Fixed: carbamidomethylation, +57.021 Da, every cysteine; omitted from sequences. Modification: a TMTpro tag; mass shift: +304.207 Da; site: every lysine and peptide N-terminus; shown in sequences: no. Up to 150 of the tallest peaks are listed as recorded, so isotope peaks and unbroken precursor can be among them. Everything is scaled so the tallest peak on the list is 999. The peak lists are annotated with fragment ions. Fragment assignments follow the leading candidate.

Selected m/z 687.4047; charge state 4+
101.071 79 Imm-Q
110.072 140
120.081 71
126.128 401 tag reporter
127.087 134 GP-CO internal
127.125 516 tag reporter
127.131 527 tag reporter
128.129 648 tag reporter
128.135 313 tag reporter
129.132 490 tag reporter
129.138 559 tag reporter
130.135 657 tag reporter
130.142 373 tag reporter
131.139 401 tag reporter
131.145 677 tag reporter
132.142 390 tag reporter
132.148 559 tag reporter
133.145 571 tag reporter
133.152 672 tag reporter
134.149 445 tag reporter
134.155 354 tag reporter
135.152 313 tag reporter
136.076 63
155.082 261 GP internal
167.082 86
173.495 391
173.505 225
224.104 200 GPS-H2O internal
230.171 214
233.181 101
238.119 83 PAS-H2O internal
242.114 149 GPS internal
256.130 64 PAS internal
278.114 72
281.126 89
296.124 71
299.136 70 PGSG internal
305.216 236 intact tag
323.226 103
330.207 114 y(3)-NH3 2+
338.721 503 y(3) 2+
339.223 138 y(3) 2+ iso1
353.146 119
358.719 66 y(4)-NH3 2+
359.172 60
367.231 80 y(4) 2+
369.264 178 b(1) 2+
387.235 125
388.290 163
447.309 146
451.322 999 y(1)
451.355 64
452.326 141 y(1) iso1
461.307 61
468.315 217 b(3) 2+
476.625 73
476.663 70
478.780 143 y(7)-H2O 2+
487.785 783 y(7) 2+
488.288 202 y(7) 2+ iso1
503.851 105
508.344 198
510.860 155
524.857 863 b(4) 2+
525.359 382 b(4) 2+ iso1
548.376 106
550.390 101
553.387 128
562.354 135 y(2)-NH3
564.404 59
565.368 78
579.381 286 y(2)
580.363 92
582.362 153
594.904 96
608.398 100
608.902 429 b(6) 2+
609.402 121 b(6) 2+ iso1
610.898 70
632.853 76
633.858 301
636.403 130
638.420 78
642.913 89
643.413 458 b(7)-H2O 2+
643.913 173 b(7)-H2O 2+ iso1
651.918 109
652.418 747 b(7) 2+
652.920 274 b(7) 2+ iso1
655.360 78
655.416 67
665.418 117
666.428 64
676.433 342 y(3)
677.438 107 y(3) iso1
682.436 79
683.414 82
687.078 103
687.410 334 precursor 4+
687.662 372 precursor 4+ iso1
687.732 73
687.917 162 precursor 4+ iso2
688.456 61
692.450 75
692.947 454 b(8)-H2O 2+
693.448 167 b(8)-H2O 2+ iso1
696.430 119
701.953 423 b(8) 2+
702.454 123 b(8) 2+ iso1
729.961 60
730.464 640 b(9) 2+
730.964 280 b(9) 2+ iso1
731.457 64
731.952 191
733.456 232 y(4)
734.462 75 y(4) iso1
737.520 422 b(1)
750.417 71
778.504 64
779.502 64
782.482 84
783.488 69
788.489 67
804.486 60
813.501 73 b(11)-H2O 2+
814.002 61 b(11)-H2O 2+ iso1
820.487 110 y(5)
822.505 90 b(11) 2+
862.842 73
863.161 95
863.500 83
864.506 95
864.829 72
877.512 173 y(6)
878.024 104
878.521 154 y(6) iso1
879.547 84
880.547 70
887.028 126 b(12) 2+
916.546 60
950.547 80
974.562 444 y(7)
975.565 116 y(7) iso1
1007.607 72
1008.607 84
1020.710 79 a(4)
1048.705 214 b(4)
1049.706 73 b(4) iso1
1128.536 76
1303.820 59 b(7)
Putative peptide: KPTLPASVGPSEPGSGPQK
Confidence: 99%
Modified residues: only the fixed ones; Molecular formula: C104[13C]21H207N25[15N]6O36; Calculated monoisotopic mass: 2745.5847 Da; Precursor mass error: +1.8 ppm; Bonds covered: 15 of 18; Neutral mass: 2745.590 Da

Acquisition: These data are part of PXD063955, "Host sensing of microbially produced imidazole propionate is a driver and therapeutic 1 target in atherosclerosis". The analysed material came from Mus musculus. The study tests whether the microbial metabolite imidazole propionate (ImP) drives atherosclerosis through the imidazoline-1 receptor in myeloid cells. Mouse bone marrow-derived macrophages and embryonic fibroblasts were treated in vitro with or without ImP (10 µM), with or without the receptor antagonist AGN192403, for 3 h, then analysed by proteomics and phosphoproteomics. Enzymatic digestion was performed using trypsin. Fragmentation: HCD; instrument: Orbitrap Fusion.